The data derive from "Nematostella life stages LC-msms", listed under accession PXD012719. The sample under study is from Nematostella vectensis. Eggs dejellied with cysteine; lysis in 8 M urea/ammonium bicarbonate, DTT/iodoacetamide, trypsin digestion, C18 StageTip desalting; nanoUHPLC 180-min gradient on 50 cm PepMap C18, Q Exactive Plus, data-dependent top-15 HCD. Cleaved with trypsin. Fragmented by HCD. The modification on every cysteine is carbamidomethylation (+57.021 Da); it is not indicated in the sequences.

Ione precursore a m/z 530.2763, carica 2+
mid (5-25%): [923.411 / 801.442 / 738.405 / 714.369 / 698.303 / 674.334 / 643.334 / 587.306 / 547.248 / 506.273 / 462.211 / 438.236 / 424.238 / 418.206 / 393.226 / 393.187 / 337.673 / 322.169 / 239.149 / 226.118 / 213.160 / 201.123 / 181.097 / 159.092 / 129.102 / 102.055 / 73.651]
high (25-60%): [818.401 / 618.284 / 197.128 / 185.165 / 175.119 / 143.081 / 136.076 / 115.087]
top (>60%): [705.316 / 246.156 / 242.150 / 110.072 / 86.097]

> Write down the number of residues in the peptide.
Residues: 11.

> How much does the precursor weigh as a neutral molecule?
The neutral mass is 1058.538 Da, from (m/z − 1.00728) × 2.

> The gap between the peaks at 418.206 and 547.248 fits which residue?
The separation is 129.042, consistent with glutamate (E) at residue mass 129.043.

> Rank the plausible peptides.
AAVISAEGDAR - almost certain, 99%

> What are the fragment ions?
m/z 705.32: y7
m/z 242.15: b3
m/z 86.10: L/I immonium
m/z 246.16: y2
m/z 818.40: y8
m/z 143.08: b2
m/z 185.17: VI-CO internal
m/z 175.12: y1
m/z 618.28: y6
m/z 115.09: a2
m/z 418.21: y4
m/z 102.06: E immonium
m/z 213.16: VI internal
m/z 547.25: y5
m/z 201.12: IS internal

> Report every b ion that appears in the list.
b2 and b3.

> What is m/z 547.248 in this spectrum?
The ion at m/z 547.248 is y5, corresponding to the last 5 residues (EGDAR), charge 1+.

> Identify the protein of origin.
Prohibitin (NEMVEDRAFT_v1g177481, A7RG85), residues 209 to 219.

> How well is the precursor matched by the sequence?
The calculated m/z is 530.2751, so the error is +2.3 ppm.